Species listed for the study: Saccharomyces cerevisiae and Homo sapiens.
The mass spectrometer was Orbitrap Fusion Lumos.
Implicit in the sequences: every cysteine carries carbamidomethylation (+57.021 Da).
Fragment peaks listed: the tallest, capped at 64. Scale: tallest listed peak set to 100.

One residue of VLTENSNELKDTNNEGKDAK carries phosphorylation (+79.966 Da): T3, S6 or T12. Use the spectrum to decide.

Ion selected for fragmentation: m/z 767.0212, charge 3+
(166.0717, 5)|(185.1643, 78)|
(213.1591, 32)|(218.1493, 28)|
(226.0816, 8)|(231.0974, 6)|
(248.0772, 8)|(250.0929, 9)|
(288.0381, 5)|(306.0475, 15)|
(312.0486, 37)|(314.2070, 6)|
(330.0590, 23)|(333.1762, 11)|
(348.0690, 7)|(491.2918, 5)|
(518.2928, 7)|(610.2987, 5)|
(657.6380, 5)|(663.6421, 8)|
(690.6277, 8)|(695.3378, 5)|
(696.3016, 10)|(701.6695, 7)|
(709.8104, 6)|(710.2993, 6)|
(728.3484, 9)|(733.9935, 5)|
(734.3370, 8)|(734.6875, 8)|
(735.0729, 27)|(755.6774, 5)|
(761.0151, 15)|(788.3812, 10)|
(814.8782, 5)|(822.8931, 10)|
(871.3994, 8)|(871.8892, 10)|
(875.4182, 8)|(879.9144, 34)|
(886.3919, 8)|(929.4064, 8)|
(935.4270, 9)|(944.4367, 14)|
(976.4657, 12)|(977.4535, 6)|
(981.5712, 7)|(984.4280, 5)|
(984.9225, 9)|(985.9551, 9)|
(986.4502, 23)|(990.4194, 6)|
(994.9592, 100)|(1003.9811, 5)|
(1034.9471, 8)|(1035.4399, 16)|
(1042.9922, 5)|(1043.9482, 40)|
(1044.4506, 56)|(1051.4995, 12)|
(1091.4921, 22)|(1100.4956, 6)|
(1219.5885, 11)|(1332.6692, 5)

Localization to S6 is in line with b3 at 314.2070 and y15 2+ at 871.8892; localization to T3 is not. y14 2+ at 788.3812, y9 at 976.4657 and y11 at 1219.5885 can be explained by S6 but not by T12. The modification sits at S6, so the peptide is VLTENS(ph)NELKDTNNEGKDAK.

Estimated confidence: very strong
Fragment annotation: y18-H3PO4 2+ (994.9592), a2 (185.1643), y18 2+ isotope (1044.4506), y18 2+ (1043.9482), y16-H3PO4 2+ (879.9144), b2 (213.1591), y2 (218.1493), y10 (1091.4921), y18-NH3 2+ (1035.4399), precursor-H2O 3+ (761.0151), y17-H3PO4 2+ (944.4367), y9 (976.4657), y19-H3PO4 2+ (1051.4995), y11 (1219.5885), y3 (333.1762), y15-H3PO4 2+ (822.8931), y18 3+ (696.3016), y14 2+ (788.3812), y15 2+ (871.8892), y8 (875.4182), y18-H2O 2+ (1034.9471), y19 3+ isotope (734.3370), y5 (518.2928), b3 (314.2070), y19 2+ (1100.4956), int TE (231.0974), y9 isotope (977.4535), y12 (1332.6692), y19 3+ (733.9935), y11 2+ (610.2987)